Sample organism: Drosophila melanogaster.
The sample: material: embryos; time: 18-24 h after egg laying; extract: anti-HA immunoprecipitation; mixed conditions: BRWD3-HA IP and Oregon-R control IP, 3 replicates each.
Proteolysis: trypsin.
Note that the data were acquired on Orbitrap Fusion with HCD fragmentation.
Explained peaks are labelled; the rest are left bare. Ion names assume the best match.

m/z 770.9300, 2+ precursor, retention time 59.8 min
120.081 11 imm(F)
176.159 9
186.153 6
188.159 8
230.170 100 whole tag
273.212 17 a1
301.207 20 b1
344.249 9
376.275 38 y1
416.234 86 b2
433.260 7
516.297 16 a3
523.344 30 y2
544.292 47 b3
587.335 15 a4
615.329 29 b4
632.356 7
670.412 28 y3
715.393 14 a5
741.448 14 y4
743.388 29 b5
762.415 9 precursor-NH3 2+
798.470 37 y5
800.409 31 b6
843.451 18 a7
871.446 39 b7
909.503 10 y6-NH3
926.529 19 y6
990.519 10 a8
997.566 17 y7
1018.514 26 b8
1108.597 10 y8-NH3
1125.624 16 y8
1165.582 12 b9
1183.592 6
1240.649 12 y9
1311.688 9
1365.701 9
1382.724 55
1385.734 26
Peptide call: [TMT6plex]-ADQAQGAFFK[TMT6plex]
Posterior probability: 99%
Close rivals: none
Modifications: a TMT 6/10/11-plex tag on the N-terminus and a TMT 6/10/11-plex tag on K10
Formula: C65[13C]8H111N15[15N]2O19
Calculated monoisotopic mass: 1539.8451 Da
Error: +0.2 ppm
Share of listed intensity explained: 84%
Protein match: LD38046p (Ipod, Q9W2X1)
Location: 267-276